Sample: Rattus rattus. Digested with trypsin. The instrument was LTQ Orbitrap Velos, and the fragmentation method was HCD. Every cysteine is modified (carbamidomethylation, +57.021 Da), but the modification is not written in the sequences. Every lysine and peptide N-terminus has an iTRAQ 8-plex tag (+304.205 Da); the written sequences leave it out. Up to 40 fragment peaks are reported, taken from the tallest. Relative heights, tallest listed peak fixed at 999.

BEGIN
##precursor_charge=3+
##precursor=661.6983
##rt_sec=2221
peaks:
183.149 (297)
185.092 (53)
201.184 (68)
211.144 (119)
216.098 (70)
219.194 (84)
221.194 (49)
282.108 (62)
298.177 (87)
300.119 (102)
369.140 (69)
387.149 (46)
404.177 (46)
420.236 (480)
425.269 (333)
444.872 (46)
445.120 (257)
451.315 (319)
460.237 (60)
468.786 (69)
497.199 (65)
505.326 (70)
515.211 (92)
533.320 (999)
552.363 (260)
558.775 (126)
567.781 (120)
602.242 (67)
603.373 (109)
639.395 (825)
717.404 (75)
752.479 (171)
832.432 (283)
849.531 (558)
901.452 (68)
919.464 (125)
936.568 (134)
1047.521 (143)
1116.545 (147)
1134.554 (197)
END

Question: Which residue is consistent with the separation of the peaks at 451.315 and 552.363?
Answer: Peak-to-peak difference 101.048; matches threonine (T), residue mass 101.048.

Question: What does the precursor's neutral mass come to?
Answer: First m/z − 1.00728, then × 3: 1982.073 Da.

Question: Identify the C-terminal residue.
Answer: Lysine, i.e. K.

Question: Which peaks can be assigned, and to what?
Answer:
int(IP-28) 183.15
int(PS) 185.09
int(IP) 211.14
int(SQ) 216.10
int(PSD-18) 282.11
int(IPS) 298.18
int(PSD) 300.12
int(PSDS) 387.15
b1 420.24
y5^2+ 425.27
y1 451.32
y6^2+ 468.79
a2 505.33
int(PSDSQ) 515.21
b2 533.32
y2 552.36
int(PSDSQS) 602.24
y3 639.40
b4 717.40
y4 752.48
b5 832.43
y5 849.53
b6-18 901.45
b6 919.46
y6 936.57
b7 1047.52
b8-18 1116.55
b8 1134.55

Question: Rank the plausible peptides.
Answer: DIPSDSQSPISTK - confident

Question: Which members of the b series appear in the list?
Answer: b1, b2, b4, b5, b6, b7 and b8.

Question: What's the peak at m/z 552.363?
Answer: It is y2 at m/z 552.363: the last 2 residues (TK), charge 1+.

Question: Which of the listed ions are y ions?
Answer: y1, y2, y3, y4, y5 and y6.